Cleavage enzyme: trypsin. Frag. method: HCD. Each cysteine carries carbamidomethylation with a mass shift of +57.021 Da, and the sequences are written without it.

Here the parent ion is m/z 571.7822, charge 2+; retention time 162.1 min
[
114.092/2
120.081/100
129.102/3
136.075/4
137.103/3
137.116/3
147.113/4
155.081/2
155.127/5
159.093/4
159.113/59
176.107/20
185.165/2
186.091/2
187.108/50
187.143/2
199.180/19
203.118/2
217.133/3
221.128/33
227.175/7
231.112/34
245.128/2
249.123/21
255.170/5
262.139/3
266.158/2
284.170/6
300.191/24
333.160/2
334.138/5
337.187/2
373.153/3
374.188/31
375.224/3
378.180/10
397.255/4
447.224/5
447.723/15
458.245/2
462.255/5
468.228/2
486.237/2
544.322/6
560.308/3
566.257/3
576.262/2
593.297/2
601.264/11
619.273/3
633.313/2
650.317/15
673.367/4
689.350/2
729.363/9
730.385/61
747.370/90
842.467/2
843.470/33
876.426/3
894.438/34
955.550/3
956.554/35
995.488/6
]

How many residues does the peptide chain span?
Number of residues: 10.

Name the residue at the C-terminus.
K (lysine).

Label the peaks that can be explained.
{"y1": 147.11, "y2": 262.14, "y3": 375.22, "y4": 462.26, "y5": 593.30, "y6": 650.32, "y7": 747.37, "y7++": 374.19, "y8": 894.44, "y8++": 447.72, "y9": 995.49, "b2": 249.12, "y1-H2O": 129.10, "y7-H2O": 729.36, "y8-H2O": 876.43, "b2-H2O": 231.11, "b3-H2O": 378.18, "a2": 221.13, "int. PG": 155.08, "int. FP-CO": 217.13, "int. FP": 245.13, "int. PGMS": 373.15, "int. PGMSL": 486.24, "int. PGMSLD": 601.26, "immonium F": 120.08}

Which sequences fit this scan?
FTFPGMSLDK, 99%